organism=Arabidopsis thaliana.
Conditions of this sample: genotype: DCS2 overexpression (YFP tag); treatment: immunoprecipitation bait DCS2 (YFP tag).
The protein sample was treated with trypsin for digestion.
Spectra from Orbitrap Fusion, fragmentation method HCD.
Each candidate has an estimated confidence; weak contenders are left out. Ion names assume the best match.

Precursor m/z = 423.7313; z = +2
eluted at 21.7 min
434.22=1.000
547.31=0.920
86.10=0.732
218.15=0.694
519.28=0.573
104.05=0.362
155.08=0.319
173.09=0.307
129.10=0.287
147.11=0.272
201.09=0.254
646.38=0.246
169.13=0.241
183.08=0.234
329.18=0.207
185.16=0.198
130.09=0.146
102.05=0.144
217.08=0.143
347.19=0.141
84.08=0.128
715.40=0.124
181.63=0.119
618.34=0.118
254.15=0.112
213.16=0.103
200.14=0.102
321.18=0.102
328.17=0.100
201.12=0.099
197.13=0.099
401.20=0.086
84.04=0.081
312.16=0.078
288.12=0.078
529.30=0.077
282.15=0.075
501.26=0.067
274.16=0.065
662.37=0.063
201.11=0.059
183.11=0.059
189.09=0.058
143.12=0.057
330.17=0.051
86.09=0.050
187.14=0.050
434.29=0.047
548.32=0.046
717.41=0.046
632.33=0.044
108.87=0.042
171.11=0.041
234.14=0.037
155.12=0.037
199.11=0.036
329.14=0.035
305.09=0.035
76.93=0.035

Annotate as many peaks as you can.
y4 434.22
y5 547.31
imm(L/I) 86.10
y2 218.15
a2 173.09
y1-H2O 129.10
y1 147.11
b2 201.09
y6 646.38
b2-H2O 183.08
y3-H2O 329.18
internal VL-CO 185.16
y1-NH3 130.09
a1 102.05
internal SE 217.08
y3 347.19
imm(K-NH3) 84.08
internal VL 213.16
y2-H2O 200.14
y2-NH3 201.12
internal LSEA 401.20
imm(E-H2O) 84.04
internal SEA 288.12
y5-H2O 529.30
b3-H2O 282.15
y5 2+ 274.16
internal SE-CO 189.09
internal AV-CO 143.12
y3-NH3 330.17
y7 717.41
internal AV 171.11

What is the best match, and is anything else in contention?
EAVLSEAK
Probability: 0.99

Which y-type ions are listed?
y1, y2, y3, y4, y5, y6 and y7.

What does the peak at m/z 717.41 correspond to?
m/z: 717.41 | Ion: y7 | Description: the last 7 residues (AVLSEAK), charge 1+

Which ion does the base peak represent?
Assignment for m/z 434.22: y4, i.e. the last 4 residues (SEAK), charge 1+.